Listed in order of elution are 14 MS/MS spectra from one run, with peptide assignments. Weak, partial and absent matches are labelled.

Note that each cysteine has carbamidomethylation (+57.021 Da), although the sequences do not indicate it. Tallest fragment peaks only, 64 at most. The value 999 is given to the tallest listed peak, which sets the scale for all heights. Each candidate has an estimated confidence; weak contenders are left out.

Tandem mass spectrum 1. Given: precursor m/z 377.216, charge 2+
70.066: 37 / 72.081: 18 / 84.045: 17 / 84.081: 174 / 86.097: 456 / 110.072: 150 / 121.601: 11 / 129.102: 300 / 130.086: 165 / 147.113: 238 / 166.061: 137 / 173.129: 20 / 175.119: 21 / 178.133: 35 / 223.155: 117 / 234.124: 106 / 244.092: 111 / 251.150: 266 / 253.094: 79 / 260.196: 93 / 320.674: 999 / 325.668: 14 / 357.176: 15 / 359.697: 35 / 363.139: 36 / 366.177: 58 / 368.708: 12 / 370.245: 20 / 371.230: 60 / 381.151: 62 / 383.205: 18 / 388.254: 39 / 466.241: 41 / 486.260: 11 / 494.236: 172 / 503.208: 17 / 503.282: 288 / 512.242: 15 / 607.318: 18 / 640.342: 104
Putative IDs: none found

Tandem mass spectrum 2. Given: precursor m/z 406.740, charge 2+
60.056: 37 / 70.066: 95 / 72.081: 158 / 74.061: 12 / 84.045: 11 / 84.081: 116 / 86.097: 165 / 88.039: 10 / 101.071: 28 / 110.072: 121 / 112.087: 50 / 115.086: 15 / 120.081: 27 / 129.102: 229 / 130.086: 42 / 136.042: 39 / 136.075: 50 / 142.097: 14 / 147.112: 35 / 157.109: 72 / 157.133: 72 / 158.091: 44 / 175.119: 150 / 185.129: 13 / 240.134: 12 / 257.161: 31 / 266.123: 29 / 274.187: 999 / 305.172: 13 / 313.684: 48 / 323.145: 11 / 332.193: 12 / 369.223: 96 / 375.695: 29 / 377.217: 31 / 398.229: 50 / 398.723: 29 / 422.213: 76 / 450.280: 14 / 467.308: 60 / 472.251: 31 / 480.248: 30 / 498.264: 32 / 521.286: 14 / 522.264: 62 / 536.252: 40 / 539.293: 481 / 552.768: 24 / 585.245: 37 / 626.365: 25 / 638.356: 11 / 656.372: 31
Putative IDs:
1. RPVADVR (prob. 0.25)
Explained peaks: {"274.19": "y2", "539.29": "b5", "72.08": "imm V", "175.12": "y1", "70.07": "imm P", "157.11": "y1-H2O", "522.26": "b5-NH3", "112.09": "imm R-NH3", "398.23": "p-NH3(2+)", "158.09": "y1-NH3", "257.16": "y2-NH3", "656.37": "y6", "521.29": "b5-H2O", "638.36": "b6", "88.04": "imm D"}

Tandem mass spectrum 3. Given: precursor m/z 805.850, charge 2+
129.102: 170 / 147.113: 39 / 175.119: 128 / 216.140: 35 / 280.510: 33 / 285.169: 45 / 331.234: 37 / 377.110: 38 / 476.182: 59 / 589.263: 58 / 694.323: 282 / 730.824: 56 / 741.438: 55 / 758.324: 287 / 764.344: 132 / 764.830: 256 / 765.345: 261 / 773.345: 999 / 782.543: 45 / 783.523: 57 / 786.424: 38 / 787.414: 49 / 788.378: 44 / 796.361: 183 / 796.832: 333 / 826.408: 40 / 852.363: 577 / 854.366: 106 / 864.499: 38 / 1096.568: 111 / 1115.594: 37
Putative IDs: no peptide assigned

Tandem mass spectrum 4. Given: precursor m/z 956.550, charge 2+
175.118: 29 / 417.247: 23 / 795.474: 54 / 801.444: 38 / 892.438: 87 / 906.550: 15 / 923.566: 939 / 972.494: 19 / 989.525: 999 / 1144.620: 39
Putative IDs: no confident match

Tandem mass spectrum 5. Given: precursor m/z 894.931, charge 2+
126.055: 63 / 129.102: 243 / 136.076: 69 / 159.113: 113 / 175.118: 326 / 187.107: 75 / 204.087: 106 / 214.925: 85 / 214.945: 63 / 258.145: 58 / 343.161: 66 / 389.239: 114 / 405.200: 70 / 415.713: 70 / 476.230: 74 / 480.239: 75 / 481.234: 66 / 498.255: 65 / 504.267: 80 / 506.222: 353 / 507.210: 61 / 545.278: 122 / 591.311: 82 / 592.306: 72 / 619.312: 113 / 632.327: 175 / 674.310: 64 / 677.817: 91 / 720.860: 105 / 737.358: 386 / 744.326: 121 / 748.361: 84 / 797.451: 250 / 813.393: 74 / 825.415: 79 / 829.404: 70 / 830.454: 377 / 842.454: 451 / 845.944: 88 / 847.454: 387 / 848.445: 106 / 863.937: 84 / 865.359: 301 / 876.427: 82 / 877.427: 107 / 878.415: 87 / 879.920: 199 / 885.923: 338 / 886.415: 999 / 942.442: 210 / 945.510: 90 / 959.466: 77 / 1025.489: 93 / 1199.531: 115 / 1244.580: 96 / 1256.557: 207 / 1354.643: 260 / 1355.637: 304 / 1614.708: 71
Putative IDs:
1. SVESLNAEEREQQNR (prob. 0.75)
Explained peaks: {"886.42": "p-NH3(2+)", "737.36": "y12(2+)", "885.92": "p-H2O(2+)", "175.12": "y1", "1355.64": "b12-H2O 13C", "1354.64": "b12-H2O", "942.44": "y7-NH3", "1256.56": "y10-NH3", "545.28": "y4", "159.11": "a2", "1244.58": "b11", "677.82": "b12-H2O(2+)", "959.47": "y7", "187.11": "b2", "480.24": "y7(2+)", "813.39": "y6-NH3", "1614.71": "b14", "498.26": "b5-H2O", "674.31": "y5"}

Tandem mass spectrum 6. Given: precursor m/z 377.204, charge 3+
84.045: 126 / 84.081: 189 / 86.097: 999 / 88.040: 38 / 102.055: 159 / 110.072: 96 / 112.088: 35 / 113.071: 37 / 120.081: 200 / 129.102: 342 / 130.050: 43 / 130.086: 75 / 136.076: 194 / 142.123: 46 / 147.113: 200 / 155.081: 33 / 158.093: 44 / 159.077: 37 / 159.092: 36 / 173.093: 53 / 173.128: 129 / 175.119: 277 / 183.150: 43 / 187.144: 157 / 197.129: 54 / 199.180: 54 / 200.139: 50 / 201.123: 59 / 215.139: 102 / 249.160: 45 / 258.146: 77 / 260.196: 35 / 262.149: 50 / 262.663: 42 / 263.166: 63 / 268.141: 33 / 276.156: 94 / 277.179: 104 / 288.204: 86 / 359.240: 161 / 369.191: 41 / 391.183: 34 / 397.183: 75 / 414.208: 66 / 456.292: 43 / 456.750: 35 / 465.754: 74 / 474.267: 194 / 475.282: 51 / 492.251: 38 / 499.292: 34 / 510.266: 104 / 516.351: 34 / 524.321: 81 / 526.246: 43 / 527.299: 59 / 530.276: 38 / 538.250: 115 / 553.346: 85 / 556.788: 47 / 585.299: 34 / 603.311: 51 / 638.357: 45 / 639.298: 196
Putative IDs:
1. QRELEDALR (prob. 0.98)
Calculated monoisotopic mass: 1128.5887 Da
Backbone bonds with an ion: 6 of 8
Explained peaks: {"86.10": "imm L/I", "175.12": "y1", "474.27": "y4", "359.24": "y3", "102.06": "imm E", "84.05": "imm E-H2O", "510.27": "b4-NH3", "288.20": "y2", "397.18": "b3-NH3", "414.21": "b3", "527.30": "b4", "603.31": "y5", "158.09": "y1-NH3", "88.04": "imm D", "112.09": "imm R-NH3", "585.30": "y5-H2O", "268.14": "b2-NH3"}

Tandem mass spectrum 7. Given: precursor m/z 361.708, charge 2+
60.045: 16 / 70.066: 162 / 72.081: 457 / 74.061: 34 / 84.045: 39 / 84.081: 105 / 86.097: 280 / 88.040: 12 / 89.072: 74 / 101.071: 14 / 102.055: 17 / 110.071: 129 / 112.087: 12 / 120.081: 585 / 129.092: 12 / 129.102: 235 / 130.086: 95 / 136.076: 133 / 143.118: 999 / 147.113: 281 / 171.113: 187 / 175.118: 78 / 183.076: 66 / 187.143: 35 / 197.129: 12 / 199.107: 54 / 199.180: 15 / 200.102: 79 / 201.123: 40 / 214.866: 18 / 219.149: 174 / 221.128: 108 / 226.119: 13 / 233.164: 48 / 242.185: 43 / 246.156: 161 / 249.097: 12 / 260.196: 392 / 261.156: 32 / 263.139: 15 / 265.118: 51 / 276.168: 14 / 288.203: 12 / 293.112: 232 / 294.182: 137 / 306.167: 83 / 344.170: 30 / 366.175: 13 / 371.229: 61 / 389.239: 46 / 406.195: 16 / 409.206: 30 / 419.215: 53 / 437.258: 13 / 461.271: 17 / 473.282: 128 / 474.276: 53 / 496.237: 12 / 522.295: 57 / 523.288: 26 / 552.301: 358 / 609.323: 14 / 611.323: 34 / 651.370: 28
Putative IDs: unidentified

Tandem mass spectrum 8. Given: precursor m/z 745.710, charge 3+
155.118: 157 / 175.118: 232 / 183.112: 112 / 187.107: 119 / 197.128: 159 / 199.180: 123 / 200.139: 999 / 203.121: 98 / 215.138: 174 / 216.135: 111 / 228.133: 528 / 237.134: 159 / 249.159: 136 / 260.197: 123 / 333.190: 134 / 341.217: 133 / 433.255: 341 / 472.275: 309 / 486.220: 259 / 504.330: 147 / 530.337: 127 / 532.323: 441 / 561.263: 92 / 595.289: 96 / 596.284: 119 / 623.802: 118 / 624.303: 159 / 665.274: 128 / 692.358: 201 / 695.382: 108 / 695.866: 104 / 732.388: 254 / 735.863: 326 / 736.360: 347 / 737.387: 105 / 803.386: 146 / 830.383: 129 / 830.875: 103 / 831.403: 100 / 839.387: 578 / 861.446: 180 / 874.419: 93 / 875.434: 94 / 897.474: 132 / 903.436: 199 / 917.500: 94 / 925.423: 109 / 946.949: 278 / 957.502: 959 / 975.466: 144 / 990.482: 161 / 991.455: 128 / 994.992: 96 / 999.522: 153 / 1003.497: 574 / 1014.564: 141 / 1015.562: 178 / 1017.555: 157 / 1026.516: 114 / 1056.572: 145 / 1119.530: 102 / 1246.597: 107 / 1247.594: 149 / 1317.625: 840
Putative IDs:
1. YERIDGNITGTQRQEAIDR (prob. 0.15)
2. ALGVEYIDQNTNTVQYAHAK (prob. 0.15)
Different peptides fit this precursor.
Explained peaks, assuming the first: {"175.12": "y1", "830.38": "b7-H2O", "1119.53": "b10"}
Probable second peptide in the scan: NILSKPFADQEEDSEIRNK (3+), giving b2 228.13, b3 341.22, y4 530.34, y7 861.45, y8 990.48, y10 1247.59

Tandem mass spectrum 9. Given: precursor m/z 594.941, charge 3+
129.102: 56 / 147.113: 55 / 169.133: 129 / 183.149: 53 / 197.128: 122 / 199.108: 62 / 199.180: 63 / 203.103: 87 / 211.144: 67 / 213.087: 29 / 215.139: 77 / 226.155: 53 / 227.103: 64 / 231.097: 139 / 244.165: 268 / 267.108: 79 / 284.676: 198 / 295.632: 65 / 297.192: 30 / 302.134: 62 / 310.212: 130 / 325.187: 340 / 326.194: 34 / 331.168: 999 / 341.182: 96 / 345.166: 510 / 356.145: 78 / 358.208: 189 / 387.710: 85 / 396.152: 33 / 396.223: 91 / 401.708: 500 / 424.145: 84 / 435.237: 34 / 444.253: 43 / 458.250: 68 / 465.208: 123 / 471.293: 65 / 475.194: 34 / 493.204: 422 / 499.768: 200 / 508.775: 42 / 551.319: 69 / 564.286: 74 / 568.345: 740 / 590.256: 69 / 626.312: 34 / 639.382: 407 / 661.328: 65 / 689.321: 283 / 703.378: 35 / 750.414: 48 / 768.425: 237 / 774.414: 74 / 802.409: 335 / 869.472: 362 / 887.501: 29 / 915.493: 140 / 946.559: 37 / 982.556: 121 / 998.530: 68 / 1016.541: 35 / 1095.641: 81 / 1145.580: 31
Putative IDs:
1. FNRDADETMAWIGEK (prob. 0.30)
Explained peaks: {"129.10": "y1-H2O", "147.11": "y1", "703.38": "y6"}

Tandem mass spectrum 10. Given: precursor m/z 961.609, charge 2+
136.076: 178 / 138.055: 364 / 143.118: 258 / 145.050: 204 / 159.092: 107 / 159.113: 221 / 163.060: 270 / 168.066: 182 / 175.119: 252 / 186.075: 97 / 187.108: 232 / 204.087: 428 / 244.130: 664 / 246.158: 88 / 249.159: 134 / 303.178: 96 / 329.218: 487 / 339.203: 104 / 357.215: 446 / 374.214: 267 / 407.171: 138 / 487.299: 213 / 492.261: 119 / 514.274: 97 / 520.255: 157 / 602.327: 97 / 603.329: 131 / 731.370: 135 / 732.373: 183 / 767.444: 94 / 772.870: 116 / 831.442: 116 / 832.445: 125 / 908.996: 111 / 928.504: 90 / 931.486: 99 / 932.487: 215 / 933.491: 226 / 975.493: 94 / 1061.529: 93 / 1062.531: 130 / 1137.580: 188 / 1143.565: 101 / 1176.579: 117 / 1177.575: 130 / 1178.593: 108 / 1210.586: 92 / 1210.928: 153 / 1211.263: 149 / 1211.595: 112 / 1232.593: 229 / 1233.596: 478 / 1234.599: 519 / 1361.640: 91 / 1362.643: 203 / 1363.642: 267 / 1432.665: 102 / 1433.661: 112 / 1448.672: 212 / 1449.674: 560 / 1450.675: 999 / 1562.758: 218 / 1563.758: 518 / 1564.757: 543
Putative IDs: unassigned

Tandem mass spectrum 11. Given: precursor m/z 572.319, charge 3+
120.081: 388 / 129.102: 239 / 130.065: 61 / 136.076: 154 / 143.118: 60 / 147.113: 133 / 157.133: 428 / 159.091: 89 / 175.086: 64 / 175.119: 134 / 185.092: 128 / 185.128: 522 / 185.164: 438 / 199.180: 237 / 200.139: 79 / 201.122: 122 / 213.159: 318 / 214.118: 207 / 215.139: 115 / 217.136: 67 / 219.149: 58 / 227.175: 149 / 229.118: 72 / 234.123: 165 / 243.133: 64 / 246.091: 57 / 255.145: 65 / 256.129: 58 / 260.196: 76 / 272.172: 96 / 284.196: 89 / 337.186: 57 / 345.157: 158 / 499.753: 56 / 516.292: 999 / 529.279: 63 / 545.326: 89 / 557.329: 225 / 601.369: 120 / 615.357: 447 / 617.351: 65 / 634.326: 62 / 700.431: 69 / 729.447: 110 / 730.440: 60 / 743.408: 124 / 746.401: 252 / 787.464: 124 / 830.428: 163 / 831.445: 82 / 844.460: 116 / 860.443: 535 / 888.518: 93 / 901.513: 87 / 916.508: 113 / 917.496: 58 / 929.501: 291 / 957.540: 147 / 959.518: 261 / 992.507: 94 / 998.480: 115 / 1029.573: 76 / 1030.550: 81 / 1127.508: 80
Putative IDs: unknown

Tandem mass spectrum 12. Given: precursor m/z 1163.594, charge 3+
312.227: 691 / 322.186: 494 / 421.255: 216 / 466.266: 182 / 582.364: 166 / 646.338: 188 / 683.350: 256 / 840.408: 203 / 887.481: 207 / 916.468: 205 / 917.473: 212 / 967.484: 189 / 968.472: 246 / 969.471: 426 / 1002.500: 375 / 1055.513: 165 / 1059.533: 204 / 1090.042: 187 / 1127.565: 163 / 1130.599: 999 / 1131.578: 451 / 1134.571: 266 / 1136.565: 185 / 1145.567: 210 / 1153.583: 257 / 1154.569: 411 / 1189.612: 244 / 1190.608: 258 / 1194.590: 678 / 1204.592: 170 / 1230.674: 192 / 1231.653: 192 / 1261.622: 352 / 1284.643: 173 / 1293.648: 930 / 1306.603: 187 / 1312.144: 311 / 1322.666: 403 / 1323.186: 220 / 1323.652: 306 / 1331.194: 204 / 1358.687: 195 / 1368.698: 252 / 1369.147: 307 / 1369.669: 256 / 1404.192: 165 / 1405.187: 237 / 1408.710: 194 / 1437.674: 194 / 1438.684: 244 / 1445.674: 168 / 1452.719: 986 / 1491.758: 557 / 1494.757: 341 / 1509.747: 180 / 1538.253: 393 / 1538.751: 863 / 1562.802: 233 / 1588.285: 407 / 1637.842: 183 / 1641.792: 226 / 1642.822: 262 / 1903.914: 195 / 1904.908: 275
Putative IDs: unknown

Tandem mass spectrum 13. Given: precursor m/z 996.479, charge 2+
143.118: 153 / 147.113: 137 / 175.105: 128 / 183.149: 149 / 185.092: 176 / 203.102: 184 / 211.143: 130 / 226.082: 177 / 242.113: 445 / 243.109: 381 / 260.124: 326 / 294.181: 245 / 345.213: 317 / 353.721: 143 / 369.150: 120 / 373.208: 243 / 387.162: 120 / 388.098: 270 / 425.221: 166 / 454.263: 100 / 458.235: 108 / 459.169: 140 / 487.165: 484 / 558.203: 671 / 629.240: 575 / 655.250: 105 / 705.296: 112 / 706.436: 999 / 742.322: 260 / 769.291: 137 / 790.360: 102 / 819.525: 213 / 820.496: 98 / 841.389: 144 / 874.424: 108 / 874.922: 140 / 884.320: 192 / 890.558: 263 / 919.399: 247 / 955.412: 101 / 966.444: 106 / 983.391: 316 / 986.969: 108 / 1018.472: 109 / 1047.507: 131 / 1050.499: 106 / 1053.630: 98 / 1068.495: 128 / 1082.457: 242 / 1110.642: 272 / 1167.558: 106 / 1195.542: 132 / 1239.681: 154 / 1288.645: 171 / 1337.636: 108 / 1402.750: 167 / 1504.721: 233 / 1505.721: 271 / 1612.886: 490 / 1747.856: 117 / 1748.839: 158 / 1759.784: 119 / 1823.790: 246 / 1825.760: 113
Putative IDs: no reliable match

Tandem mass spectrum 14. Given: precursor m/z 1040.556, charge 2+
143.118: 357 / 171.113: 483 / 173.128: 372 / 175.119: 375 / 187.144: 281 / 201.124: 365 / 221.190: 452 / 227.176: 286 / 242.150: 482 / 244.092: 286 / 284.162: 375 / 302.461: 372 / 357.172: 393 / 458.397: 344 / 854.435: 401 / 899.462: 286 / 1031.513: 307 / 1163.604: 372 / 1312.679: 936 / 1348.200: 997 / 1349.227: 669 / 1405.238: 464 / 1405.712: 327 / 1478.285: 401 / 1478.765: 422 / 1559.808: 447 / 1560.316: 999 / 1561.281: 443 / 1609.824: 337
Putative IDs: no confident match

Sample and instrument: Species of origin: Nasonia vitripennis. Proteolysis was carried out with trypsin. Instrument used: Q Exactive HF.